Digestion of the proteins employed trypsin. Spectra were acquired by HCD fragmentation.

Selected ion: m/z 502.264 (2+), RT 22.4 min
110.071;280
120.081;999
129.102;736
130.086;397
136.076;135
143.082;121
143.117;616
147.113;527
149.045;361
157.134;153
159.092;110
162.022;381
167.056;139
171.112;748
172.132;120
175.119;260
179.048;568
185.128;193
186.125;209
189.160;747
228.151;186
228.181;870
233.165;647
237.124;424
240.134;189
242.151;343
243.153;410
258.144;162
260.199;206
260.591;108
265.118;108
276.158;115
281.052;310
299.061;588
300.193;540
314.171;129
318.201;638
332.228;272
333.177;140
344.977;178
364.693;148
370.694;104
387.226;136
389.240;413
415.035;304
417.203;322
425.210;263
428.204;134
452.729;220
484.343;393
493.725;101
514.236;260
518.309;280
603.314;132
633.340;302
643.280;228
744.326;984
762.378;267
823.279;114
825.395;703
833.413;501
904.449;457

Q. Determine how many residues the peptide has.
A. It contains 8 residues.

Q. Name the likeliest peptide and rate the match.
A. VAAEDWK[Carbamidomethyl]K
Confidence: fairly high

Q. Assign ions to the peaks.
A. y1-H2O (129.102), y1-NH3 (130.086), a2 (143.117), y1 (147.113), imm. W (159.092), b2 (171.112), b3 (242.151), y2 (332.228), y7++ (452.729), y3 (518.309), y4 (633.340), y5 (762.378), y6 (833.413), y7 (904.449)

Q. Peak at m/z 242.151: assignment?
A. What appears at m/z 242.151 is b3, namely the first 3 residues (VAA), charge 1+.

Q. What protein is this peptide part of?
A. Immunoglobulin alpha-2 heavy chain (P0DOX2), residues 402 to 409 (shared; other genes: 2).